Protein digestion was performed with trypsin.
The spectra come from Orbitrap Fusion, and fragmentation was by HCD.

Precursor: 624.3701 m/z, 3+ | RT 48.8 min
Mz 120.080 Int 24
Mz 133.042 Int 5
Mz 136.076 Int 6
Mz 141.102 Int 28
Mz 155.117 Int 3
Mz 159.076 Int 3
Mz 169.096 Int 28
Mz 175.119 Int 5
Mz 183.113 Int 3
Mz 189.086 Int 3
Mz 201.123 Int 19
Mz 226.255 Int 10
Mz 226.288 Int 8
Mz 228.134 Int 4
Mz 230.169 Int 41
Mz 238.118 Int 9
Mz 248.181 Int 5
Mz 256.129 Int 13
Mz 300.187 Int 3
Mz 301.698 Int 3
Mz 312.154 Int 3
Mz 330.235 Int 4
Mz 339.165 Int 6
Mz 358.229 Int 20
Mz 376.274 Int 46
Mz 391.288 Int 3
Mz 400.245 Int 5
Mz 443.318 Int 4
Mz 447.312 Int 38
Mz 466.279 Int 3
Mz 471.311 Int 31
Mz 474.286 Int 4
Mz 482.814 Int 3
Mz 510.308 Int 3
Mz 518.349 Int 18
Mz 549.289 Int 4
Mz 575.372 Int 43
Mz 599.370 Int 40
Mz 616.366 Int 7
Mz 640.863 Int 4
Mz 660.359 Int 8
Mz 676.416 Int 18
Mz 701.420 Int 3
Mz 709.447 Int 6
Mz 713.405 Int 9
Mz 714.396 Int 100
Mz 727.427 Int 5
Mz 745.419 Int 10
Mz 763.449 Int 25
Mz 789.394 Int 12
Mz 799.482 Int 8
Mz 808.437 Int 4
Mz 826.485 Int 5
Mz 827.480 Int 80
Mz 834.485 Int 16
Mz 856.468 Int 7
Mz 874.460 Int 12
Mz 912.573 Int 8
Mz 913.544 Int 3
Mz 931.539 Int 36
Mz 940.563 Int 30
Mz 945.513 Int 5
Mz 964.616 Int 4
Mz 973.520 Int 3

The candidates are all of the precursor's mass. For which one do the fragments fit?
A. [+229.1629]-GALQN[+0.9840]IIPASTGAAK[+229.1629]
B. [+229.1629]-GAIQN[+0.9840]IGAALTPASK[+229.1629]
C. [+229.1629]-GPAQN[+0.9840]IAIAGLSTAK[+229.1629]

Selected: A, [+229.1629]-GALQN[+0.9840]IIPASTGAAK[+229.1629]. b and y ions that find a matching peak: 14 for A, 6 for B and 2 for C.

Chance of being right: 99%
Identified fragments: internal PA-CO 141.102, internal AS 159.076, internal PA 169.096, internal ST 189.086, tag ion 230.169, internal PAS-H2O 238.118, internal PAS 256.129, a2 330.235, b2 358.229, y1 376.274, a3 443.318, y2 447.312, b3 471.311, y3 518.349, y4 575.372, b4 599.370, y5 676.416, b5 714.396, y6 763.449, a6 799.482, b6 827.480, y7 834.485, a7 912.573, y8 931.539, b7 940.563